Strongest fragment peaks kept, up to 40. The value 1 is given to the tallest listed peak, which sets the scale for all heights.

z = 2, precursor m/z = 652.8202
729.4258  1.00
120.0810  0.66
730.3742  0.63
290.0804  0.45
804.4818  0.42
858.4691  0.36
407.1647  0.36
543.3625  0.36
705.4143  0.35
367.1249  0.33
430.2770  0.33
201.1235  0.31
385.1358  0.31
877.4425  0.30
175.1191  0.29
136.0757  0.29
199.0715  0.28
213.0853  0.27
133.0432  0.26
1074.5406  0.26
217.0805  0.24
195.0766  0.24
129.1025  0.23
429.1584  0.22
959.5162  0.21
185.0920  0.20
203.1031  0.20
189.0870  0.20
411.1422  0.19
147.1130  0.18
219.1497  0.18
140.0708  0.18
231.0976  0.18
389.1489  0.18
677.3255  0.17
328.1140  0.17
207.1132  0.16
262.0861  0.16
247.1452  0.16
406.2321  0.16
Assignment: ETDTEGEIAAIR (confidence 99%)
Modifications: none | Formula: C53H89N15O23 | Calculated monoisotopic mass: 1303.6256 Da | Share of listed intensity explained: 33% | Bonds covered: 7 of 11 | From protein: C-1-tetrahydrofolate synthase, cytoplasmic (ADE3, P07245) | Organism: Saccharomyces cerevisiae | Peptide ends: one end was not made by the enzyme | Order not shown by the fragments: E1-T2, G6-E7, A9-I11
Explained peaks:
y1 175.1191
y4 430.2770
y5 543.3625
y7 729.4258
y8 858.4691
y9 959.5162
y10 1074.5406
b2 231.0976
b2-H2O 213.0853
b3-H2O 328.1140
b4-H2O 429.1584
a2 203.1031

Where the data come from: Organism(s): Saccharomyces cerevisiae. Sample details: material: affinity-purified protein complexes from cell lysate; medium: YPD rich medium; time: grown to OD600 1.0; extract: anti-FLAG or IgG bead affinity purification, on-bead trypsin digest. Peptides were produced with trypsin as the protease. The spectra come from Q Exactive HF, and fragmentation was by HCD.